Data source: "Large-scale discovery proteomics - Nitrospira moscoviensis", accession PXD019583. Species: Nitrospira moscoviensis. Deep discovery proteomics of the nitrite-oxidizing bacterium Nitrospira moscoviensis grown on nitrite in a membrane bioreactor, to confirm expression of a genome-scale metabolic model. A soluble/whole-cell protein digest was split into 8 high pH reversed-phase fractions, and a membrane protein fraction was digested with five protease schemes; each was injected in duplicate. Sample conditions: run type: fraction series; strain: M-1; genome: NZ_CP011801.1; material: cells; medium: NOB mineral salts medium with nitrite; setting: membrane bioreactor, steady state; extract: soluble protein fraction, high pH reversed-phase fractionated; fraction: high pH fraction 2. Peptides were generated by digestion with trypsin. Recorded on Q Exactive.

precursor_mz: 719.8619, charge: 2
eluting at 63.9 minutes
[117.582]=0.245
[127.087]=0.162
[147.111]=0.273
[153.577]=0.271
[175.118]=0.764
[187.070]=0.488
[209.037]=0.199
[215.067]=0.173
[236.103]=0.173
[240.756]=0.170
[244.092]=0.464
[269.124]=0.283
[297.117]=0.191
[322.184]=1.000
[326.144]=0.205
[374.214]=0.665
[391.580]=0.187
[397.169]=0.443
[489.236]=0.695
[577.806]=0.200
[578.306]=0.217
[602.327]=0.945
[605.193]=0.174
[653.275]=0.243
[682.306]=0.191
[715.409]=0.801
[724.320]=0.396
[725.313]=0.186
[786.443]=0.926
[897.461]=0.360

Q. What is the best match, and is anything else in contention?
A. (pyro)-QVADQQALLDQAR
Confidence: high

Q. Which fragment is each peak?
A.
- y1, 175.12
- int AD, 187.07
- int DQ, 244.09
- y3, 374.21
- b4, 397.17
- y4, 489.24
- y5, 602.33
- y6, 715.41
- b7, 724.32
- y7, 786.44
- y8-NH3, 897.46

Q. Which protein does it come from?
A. Putative DNA recombination protein RmuC (NITMOv2_0415, A0A0K2G795), residues 95 to 107.

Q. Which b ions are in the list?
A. b4 and b7.

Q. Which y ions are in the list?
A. y1, y3, y4, y5, y6 and y7.